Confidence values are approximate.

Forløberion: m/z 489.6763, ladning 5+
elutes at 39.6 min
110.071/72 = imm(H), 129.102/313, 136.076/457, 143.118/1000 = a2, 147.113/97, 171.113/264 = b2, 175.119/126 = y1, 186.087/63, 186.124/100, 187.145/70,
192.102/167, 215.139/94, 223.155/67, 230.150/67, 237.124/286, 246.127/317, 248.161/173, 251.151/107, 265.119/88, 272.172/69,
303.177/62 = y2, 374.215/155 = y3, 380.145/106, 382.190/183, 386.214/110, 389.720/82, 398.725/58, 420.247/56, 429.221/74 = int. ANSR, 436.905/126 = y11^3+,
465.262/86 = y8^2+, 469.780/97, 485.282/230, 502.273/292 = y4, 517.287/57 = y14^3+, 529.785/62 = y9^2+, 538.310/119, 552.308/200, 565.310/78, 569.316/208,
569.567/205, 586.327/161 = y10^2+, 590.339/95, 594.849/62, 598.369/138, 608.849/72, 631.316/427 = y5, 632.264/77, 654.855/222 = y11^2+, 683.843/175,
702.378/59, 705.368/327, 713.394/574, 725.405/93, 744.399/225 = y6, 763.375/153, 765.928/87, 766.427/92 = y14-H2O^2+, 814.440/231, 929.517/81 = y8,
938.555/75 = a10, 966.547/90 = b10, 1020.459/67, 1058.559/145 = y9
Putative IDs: {"AVANSRPAKAAVHLEGKIEQAQR": "very high, 99%"}
Modifications: none; Calculated monoisotopic mass: 2443.3408 Da; Precursor mass error: +1.8 ppm; Intensity explained: 38%; Cleavages seen: 13 of 22; Protein match: Vinculin (VCL, P18206)

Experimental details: Sample organism: Homo sapiens. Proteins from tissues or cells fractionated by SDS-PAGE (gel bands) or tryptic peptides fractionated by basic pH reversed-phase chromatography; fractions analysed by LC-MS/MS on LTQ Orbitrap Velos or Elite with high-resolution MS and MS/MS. Conditions of this sample: clinical group: histologically normal; time: adult; material: gallbladder; extract: basic reversed-phase peptide fractionation; method: basic reversed-phase fractionation, LTQ Orbitrap Elite; fraction: 06. Digest: trypsin. Precursors were fragmented using HCD.